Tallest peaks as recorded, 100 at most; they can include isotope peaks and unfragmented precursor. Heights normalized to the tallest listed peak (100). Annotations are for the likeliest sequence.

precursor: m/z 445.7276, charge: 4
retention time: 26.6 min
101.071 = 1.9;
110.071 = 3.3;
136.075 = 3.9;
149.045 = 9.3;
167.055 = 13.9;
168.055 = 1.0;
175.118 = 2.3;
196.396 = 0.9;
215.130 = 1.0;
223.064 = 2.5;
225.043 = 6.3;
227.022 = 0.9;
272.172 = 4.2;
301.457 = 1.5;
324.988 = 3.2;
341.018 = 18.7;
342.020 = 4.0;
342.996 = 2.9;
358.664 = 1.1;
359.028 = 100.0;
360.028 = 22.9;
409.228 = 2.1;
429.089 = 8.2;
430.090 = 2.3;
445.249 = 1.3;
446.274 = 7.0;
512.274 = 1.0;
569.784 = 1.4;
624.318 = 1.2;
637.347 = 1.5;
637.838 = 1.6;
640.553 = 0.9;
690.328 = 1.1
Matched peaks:
* 101.071 = a1
* 110.071 = imm(H)
* 136.075 = imm(Y)
* 175.118 = y1
* 272.172 = y2
* 409.228 = y3
* 512.274 = b9-H2O++
* 569.784 = b10-H2O++
* 624.318 = y5
* 637.347 = y11++
Shortlist: {"QSYQPRPALDSQHPR": "90%"}
Modified residues: none | Molecular formula: C76H118N26O24 | Precursor error: +0.0 ppm | Matched intensity: 10% | Bond coverage: 5 of 14 | Precursor neutral mass: 1778.881 Da | Residues whose order the peaks leave open: Q1-Q4, P5-D10, S11-Q12

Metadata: The sample material stems from Sus scrofa domesticus. Peptides were produced with trypsin as the protease. Acquisition: HCD on Q Exactive HF.